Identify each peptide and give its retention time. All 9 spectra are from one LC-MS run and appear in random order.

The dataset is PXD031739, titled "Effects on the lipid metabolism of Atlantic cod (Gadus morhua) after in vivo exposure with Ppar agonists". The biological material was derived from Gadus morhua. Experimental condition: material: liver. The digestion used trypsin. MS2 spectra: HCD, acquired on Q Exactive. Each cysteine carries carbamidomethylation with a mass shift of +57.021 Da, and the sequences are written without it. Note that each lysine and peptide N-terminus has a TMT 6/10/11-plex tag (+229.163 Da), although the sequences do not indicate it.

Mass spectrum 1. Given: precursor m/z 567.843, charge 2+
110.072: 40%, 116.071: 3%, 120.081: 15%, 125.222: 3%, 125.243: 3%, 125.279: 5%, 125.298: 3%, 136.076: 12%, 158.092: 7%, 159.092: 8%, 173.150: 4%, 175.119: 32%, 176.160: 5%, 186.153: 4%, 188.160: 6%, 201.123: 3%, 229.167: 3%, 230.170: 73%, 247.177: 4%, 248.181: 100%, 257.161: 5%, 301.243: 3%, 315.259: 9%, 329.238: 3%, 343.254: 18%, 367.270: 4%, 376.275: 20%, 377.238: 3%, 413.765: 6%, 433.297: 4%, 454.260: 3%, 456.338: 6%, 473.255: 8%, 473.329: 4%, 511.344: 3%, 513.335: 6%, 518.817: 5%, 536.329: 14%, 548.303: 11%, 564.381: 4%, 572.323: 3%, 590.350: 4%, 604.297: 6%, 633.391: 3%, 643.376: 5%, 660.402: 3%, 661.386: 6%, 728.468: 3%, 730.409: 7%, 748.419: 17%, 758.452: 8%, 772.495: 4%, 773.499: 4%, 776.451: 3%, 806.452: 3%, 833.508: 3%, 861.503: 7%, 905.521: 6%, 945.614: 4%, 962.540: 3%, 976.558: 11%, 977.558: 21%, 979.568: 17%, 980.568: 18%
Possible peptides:
#1 FGNISIVR (confidence 99%)
Peak assignments: 120.081 [imm(F)] | 158.092 [y1-NH3] | 175.119 [y1] | 230.170 [tag ion] | 257.161 [y2-NH3] | 377.238 [b1] | 548.303 [b3] | 633.391 [a4] | 643.376 [b4-H2O] | 661.386 [b4] | 730.409 [b5-H2O] | 748.419 [b5] | 758.452 [y7] | 833.508 [a6] | 861.503 [b6]
RT: 58.0 min

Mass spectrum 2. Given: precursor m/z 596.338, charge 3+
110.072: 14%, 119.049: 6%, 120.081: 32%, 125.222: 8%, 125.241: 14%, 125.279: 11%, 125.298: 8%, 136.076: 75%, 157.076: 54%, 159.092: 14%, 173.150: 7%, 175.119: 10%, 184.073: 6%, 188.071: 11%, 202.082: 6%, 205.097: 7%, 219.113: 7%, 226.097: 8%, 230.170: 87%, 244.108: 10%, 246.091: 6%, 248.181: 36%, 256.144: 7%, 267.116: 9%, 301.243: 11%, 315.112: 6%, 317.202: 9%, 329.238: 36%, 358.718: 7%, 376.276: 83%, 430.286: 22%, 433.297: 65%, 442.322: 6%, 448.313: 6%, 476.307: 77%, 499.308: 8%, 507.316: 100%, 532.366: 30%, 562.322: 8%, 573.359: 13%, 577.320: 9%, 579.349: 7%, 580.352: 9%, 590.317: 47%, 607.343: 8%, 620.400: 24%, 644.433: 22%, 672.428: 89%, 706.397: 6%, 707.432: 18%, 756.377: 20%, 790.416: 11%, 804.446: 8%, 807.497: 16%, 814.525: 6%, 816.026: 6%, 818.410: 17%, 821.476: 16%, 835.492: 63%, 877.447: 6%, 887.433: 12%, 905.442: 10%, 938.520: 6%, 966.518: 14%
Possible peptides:
#1 VFPVYMNSLMK (confidence 99%)
Peak assignments: 120.081 [imm(F)] | 136.076 [imm(Y)] | 184.073 [internal-NS-H2O] | 202.082 [internal-NS] | 230.170 [tag ion] | 246.091 [internal-MN] | 301.243 [a1] | 329.238 [b1] | 376.276 [y1] | 448.313 [a2] | 476.307 [b2] | 507.316 [y2] | 573.359 [b3] | 620.400 [y3] | 644.433 [a4] | 672.428 [b4] | 707.432 [y4] | 804.446 [y5-NH3] | 807.497 [a5] | 821.476 [y5] | 835.492 [b5]
RT: 80.6 min

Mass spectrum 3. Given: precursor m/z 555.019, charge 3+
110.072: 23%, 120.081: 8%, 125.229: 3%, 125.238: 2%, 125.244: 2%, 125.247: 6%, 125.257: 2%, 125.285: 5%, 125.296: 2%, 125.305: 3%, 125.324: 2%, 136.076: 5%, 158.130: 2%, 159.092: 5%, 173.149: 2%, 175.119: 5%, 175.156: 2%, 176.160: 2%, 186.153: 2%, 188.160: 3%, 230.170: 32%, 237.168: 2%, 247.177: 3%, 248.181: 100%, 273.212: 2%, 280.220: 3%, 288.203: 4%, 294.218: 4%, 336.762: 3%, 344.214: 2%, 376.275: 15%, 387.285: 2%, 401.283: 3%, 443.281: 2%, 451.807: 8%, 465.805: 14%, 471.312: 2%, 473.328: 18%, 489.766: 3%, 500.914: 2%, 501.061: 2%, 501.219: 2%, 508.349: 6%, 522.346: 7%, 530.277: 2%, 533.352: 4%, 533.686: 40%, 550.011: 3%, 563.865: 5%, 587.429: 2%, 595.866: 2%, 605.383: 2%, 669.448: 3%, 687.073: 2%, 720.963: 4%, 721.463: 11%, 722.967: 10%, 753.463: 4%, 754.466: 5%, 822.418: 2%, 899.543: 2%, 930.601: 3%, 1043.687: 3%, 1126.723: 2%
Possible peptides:
#1 KITELM[Oxidation]PK (confidence 99%)
Peak assignments: 230.170 [tag ion] | 237.168 [y2 2+] | 294.218 [b1 2+] | 376.275 [y1] | 401.283 [b3 2+] | 465.805 [b4 2+] | 473.328 [y2] | 522.346 [b5 2+] | 533.686 [prec-CH4SO 3+] | 587.429 [b1] | 595.866 [b6 2+] | 669.448 [y4-CH4SO] | 899.543 [y6-CH4SO] | 930.601 [b4] | 1043.687 [b5] | 1126.723 [b6-CH4SO]
RT: 40.2 min

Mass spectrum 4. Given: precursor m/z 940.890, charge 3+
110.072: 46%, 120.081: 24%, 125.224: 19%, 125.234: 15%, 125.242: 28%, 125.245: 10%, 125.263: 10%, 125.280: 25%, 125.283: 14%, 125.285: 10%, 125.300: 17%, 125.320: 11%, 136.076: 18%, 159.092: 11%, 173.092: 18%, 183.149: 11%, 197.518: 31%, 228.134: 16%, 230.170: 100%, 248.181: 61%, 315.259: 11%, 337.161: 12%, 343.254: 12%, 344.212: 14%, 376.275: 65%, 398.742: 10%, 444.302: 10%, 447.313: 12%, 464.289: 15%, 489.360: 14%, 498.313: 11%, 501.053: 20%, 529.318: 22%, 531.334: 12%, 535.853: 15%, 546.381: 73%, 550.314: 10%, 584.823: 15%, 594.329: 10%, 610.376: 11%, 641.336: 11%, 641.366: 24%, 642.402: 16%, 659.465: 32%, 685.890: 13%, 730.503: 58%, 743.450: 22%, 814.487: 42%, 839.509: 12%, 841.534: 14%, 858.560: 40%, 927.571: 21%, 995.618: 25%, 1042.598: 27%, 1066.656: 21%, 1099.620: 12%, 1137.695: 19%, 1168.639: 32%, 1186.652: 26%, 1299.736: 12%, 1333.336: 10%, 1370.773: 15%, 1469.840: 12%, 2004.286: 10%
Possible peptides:
#1 LGEITALDGSIAVTLAAHQAIGLK (confidence 99%)
Peak assignments: 110.072 [imm(H)] | 173.092 [internal-TA] | 230.170 [tag ion] | 315.259 [a1] | 337.161 [internal-AHQ] | 343.254 [b1] | 376.275 [y1] | 489.360 [y2] | 498.313 [y7 2+] | 529.318 [b3] | 546.381 [y3] | 642.402 [b4] | 659.465 [y4] | 730.503 [y5] | 743.450 [b5] | 814.487 [b6] | 841.534 [y6-NH3] | 858.560 [y6] | 927.571 [b7] | 995.618 [y7] | 1042.598 [b8] | 1066.656 [y8] | 1099.620 [b9] | 1137.695 [y9] | 1168.639 [b10-H2O] | 1186.652 [b10] | 1299.736 [b11] | 1370.773 [b12] | 1469.840 [b13]
RT: 85.1 min

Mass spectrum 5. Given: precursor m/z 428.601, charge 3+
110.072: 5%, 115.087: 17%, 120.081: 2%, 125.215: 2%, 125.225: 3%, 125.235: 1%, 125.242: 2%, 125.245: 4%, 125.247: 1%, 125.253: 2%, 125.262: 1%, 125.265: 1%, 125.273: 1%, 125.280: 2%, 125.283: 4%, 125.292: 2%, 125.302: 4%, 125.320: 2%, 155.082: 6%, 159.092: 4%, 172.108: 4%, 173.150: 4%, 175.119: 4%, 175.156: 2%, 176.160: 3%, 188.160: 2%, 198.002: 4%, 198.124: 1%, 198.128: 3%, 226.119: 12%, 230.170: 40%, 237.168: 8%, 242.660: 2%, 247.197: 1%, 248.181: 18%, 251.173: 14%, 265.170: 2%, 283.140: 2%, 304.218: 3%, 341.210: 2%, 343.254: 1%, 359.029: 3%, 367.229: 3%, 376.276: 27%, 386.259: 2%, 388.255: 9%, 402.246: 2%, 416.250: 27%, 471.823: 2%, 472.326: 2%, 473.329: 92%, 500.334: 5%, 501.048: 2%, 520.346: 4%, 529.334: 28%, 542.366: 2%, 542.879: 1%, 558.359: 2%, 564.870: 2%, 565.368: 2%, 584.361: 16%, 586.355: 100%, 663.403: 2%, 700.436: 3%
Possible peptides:
#1 WLGPQPK (confidence 90%)
Peak assignments: 155.082 [internal-GP] | 159.092 [imm(W)] | 198.124 [internal-PQ-CO] | 226.119 [internal-PQ] | 230.170 [tag ion] | 237.168 [y2 2+] | 283.140 [internal-GPQ] | 341.210 [y4-NH3 2+] | 376.276 [y1] | 388.255 [a1] | 416.250 [b1] | 473.329 [y2] | 529.334 [b2] | 558.359 [a3] | 584.361 [y3-NH3] | 586.355 [b3]
RT: 52.2 min

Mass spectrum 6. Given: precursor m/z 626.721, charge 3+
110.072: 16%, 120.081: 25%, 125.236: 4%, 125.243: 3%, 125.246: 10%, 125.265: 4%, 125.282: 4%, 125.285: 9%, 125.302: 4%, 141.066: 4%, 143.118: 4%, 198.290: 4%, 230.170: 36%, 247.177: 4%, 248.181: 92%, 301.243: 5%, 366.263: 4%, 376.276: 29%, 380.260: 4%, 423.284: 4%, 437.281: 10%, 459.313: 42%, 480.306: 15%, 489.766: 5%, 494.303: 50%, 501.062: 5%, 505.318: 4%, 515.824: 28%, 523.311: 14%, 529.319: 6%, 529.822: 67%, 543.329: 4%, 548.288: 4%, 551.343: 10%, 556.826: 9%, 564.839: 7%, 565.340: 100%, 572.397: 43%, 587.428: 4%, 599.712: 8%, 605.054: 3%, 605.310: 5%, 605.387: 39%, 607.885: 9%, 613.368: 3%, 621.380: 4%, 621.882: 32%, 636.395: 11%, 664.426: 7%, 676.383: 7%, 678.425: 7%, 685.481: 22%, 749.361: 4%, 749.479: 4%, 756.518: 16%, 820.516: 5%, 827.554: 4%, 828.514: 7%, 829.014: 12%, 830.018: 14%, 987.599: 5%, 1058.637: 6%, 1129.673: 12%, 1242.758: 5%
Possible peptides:
#1 KATNNAAIIM[Oxidation]K (confidence 99%)
Peak assignments: 230.170 [tag ion] | 376.276 [y1] | 380.260 [b3 2+] | 437.281 [b4 2+] | 459.313 [y2-CH4SO] | 494.303 [b5 2+] | 523.311 [y2] | 529.822 [b6 2+] | 556.826 [b7-NH3 2+] | 565.340 [b7 2+] | 572.397 [y3-CH4SO] | 587.428 [b1] | 605.387 [prec-CH4SO 3+] | 613.368 [b8-NH3 2+] | 621.882 [b8 2+] | 636.395 [y3] | 678.425 [b9 2+] | 685.481 [y4-CH4SO] | 749.479 [y4] | 756.518 [y5-CH4SO] | 820.516 [y5] | 827.554 [y6-CH4SO] | 987.599 [b5] | 1058.637 [b6] | 1129.673 [b7] | 1242.758 [b8]
RT: 33.9 min

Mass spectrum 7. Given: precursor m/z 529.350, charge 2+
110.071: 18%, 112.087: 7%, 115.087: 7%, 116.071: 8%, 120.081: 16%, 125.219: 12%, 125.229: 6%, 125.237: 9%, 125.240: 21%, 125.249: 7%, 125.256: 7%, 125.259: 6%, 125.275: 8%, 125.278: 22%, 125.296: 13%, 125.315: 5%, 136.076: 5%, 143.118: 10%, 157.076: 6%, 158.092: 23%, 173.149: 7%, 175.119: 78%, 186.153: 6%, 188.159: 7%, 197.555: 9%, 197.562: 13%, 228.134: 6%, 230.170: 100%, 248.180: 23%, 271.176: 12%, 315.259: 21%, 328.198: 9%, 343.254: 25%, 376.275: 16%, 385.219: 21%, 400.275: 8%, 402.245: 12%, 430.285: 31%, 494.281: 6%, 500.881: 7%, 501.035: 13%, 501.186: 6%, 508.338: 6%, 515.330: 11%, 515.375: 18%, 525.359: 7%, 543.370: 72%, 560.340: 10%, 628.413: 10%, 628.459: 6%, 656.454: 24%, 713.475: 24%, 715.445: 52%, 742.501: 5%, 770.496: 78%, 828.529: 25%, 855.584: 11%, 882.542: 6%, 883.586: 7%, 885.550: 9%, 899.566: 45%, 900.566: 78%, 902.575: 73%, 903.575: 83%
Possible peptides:
#1 LSLIGGIR (confidence 99%)
Peak assignments: 112.087 [imm(R-NH3)] | 158.092 [y1-NH3] | 175.119 [y1] | 228.134 [internal-IGG] | 230.170 [tag ion] | 271.176 [y2-NH3] | 315.259 [a1] | 328.198 [y3-NH3] | 343.254 [b1] | 385.219 [y4-NH3] | 402.245 [y4] | 430.285 [b2] | 515.330 [y5] | 515.375 [a3] | 525.359 [b3-H2O] | 543.370 [b3] | 628.413 [y6] | 628.459 [a4] | 656.454 [b4] | 713.475 [b5] | 715.445 [y7] | 742.501 [a6] | 770.496 [b6] | 855.584 [a7] | 883.586 [b7]
RT: 63.9 min

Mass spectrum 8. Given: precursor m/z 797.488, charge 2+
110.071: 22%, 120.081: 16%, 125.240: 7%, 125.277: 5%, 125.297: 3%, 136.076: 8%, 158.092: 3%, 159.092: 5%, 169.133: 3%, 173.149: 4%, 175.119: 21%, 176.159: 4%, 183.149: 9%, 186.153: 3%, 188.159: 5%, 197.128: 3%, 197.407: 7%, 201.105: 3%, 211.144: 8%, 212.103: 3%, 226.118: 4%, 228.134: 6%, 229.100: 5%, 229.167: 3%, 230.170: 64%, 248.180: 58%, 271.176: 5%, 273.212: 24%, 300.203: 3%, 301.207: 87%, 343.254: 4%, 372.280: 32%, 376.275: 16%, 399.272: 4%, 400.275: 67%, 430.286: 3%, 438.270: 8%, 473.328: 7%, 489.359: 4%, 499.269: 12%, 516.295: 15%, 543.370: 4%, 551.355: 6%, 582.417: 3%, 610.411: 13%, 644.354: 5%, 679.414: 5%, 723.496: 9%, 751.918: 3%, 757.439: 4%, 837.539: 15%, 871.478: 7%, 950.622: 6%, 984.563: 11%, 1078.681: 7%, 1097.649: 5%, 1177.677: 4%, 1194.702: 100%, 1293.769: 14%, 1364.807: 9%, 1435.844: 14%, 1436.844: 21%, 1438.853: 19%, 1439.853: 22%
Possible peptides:
#1 AVPILNIQPMLR (confidence 99%)
Peak assignments: 158.092 [y1-NH3] | 169.133 [internal-VP-CO] | 175.119 [y1] | 183.149 [internal-PI-CO] | 197.128 [internal-VP] | 201.105 [internal-PM-CO] | 211.144 [internal-PI] | 226.118 [internal-QP] | 228.134 [internal-LN] | 229.100 [internal-PM] | 230.170 [tag ion] | 271.176 [y2-NH3] | 273.212 [a1] | 301.207 [b1] | 372.280 [a2] | 400.275 [b2] | 438.270 [internal-PILN] | 499.269 [y4-NH3] | 516.295 [y4] | 551.355 [internal-PILNI] | 582.417 [a4] | 610.411 [b4] | 644.354 [y5] | 679.414 [internal-PILNIQ] | 723.496 [b5] | 757.439 [y6] | 837.539 [b6] | 871.478 [y7] | 950.622 [b7] | 984.563 [y8] | 1078.681 [b8] | 1097.649 [y9] | 1177.677 [y10-NH3] | 1194.702 [y10] | 1293.769 [y11]
RT: 78.7 min

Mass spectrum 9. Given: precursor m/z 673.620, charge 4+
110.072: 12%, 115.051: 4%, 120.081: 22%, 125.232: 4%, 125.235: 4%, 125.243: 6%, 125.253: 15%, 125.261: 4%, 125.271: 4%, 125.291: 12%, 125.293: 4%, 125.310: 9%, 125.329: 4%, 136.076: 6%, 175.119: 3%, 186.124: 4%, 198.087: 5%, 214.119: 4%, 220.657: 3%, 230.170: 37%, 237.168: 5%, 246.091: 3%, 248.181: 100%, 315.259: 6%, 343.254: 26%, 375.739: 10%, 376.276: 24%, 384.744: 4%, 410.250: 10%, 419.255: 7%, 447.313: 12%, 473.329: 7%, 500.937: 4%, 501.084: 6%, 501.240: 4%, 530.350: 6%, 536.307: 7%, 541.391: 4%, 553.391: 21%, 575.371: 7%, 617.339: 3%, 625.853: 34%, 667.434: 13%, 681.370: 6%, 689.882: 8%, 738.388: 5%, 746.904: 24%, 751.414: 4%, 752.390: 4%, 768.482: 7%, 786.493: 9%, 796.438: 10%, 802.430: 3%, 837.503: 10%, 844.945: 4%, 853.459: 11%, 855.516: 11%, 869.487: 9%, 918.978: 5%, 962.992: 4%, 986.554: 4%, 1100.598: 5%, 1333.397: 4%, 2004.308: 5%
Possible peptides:
#1 IPINTSMNVNQPQRPVHCK (confidence 99%)
Peak assignments: 110.072 [imm(H)] | 186.124 [internal-NV-CO] | 214.119 [internal-NV] | 230.170 [tag ion] | 246.091 [internal-MN] | 315.259 [a1] | 343.254 [b1] | 376.276 [y1] | 536.307 [y2] | 553.391 [b3] | 617.339 [y8-NH3 2+] | 625.853 [y8 2+] | 667.434 [b4] | 681.370 [y9-NH3 2+] | 689.882 [y9 2+] | 738.388 [y10-NH3 2+] | 746.904 [y10 2+] | 768.482 [b5] | 796.438 [y11 2+] | 837.503 [b6-H2O] | 844.945 [y12-NH3 2+] | 853.459 [y12 2+] | 855.516 [b6] | 869.487 [y5] | 918.978 [y13 2+] | 986.554 [b7] | 1100.598 [b8]
RT: 41.9 min